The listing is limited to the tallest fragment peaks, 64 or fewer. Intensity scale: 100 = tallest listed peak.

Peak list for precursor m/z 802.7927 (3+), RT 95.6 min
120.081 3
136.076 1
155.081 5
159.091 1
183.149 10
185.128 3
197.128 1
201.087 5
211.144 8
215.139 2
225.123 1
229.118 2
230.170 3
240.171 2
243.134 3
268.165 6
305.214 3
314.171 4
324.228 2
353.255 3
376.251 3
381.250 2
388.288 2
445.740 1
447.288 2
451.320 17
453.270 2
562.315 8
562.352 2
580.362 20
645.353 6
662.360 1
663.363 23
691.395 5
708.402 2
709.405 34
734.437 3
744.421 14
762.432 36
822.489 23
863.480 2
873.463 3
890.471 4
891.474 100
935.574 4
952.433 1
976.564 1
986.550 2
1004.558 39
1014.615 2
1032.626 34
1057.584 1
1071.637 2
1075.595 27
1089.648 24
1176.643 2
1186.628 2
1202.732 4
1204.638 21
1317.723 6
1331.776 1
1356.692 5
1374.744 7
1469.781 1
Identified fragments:
- y1 +K[TMTpro], 451.320
- y2 +E, 580.362
- y3 +E, 709.405
- y4 +L, 822.489
- y5 +L, 935.574
- y6 +P, 1032.626
- y7 +G, 1089.648
- y8 +L, 1202.732
- y9 +E, 1331.776
- b1 +[TMTpro]-A, 376.251
- b2 +A, 447.288
- b3 +D, 562.315
- b4 +T, 663.363
- b5 +V, 762.432
- b6 +E, 891.474
- b7 +L, 1004.558
- b8 +A, 1075.595
- b9 +E, 1204.638
- b10 +L, 1317.723
- b11 +G, 1374.744
- y2-H2O, 562.352
- y3-H2O, 691.395
- y6-H2O, 1014.615
- y7-H2O, 1071.637
- b4-H2O, 645.353
- b5-H2O, 744.421
- b6-H2O, 873.463
- b7-H2O, 986.550
- b8-H2O, 1057.584
- b9-H2O, 1186.628
- a5, 734.437
- a6, 863.480
- a7, 976.564
- a9, 1176.643
- internal GP, 155.081
- internal PL-CO, 183.149
- internal LA, 185.128
- internal AE, 201.087
- internal PL, 211.144
- internal EL-CO, 215.139
- internal EL-H2O, 225.123
- internal VE, 229.118
- internal EL, 243.134
- internal LGP, 268.165
- internal ELA, 314.171
- internal PLL, 324.228
- internal LGPL, 381.250
- internal PLLE, 453.270
- tag ion, 305.214
Proposed peptides:
1. [TMTpro]-AADTVELAELGPLLEEK[TMTpro], probability 0.99
Calculated monoisotopic mass: 2405.3551 Da; Intensity explained: 94%; Cleavages seen: 16 of 16; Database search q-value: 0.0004; From protein: Adiponectin receptor 1, isoform CRA_a (Adipor1, A6ICB9); Position in protein: 21-37; Organism: Rattus norvegicus; Residues the ladder does not order: none

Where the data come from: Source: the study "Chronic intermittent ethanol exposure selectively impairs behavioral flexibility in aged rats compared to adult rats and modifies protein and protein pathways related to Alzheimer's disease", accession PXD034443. Sample from Rattus norvegicus. Recorded for this sample: material: hippocampus; time: young adult (8 weeks old at start); tmt mix: ethanol gavage and water gavage rats; fraction: 18. Proteins were proteolysed with trypsin. Measurements were performed with Q Exactive HF as the instrument.